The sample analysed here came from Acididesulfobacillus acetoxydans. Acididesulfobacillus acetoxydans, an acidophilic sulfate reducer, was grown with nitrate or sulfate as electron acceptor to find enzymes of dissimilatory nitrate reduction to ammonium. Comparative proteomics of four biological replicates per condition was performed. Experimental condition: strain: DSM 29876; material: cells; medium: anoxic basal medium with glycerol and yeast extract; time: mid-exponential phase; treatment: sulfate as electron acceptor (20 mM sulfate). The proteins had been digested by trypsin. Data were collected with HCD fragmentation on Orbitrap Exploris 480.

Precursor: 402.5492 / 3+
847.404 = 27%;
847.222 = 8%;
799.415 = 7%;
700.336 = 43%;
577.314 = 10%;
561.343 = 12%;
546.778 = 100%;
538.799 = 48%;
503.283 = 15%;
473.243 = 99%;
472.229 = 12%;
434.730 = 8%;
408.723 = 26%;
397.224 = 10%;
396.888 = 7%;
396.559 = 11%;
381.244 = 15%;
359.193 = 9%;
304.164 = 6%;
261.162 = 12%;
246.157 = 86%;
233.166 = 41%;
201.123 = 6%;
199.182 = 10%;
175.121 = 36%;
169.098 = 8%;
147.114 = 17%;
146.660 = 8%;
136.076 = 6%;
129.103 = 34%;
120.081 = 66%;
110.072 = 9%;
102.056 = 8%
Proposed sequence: LFEVAERDAR (0.99)
Modified residues: none; Monoisotopic mass: 1204.6200 Da; Intensity explained: 66%; Bond coverage: 6 of 9; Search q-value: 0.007; Organism: Acididesulfobacillus acetoxydans; Neutral mass: 1204.626 Da
Identified fragments: y1 +R 175.121; y2 +A 246.157; y6^2 359.193; y7^2 +V 408.723; y8^2 +E 473.243; y9^2 +F 546.778; b2 +LF 261.162; y6-17 700.336; y7-17 799.415; b8-17^2 472.229; a2 233.166; E immonium 102.056; F immonium 120.081